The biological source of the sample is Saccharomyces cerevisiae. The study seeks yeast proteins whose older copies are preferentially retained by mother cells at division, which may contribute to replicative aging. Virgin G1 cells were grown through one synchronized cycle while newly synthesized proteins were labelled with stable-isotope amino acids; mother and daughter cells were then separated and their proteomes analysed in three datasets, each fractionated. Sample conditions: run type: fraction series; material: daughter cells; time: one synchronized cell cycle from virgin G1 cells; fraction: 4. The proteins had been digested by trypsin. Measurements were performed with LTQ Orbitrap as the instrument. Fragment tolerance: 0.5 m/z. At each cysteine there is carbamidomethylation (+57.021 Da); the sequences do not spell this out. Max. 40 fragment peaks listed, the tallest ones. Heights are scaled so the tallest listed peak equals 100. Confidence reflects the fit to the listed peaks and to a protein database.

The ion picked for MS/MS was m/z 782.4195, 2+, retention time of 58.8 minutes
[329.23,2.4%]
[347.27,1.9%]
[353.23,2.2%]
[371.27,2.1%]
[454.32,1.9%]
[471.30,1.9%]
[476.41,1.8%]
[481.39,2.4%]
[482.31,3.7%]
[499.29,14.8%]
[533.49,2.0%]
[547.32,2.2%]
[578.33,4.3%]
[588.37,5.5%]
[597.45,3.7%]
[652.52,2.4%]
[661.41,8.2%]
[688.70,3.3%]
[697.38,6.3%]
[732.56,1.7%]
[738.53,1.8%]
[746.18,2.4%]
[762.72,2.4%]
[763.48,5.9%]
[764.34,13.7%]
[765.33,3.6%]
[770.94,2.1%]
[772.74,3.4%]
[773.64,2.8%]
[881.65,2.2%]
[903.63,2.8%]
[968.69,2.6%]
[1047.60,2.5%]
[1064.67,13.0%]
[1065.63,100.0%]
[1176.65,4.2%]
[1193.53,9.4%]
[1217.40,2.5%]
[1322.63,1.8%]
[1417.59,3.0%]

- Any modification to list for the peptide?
  Yes, a heavy SILAC label on K15.

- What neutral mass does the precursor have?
  1562.824 Da; that is (m/z − 1.00728) times 2.

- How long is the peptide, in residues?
  Its length is 15 residues.

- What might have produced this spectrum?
  VAAEQPSTLNAESIK(+6)
Posterior probability: 99%
Other candidates: nothing close

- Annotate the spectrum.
  m/z 371.27: b_4
m/z 471.30: a_5
m/z 481.39: b_5-H2O
m/z 499.29: b_5
m/z 578.33: b_6-H2O
m/z 588.37: y_11-H2O^2
m/z 597.45: y_11^2
m/z 697.38: y_13^2
m/z 763.48: y_7-NH3
m/z 881.65: y_8
m/z 968.69: y_9
m/z 1047.60: y_10-H2O
m/z 1064.67: b_11-H2O
m/z 1065.63: y_10
m/z 1176.65: y_11-NH3
m/z 1193.53: y_11 or b_12-H2O

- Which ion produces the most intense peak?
  Ion: y_10. m/z: 1065.63. Corresponds to the last 10 residues (PSTLNAESIK), charge 1+.

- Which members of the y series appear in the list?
  y8, y9, y10, y11 and y13.

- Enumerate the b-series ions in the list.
  b4 and b5.

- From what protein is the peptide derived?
  Cell wall assembly regulator SMI1 (SMI1, P32566), residues 369 to 383.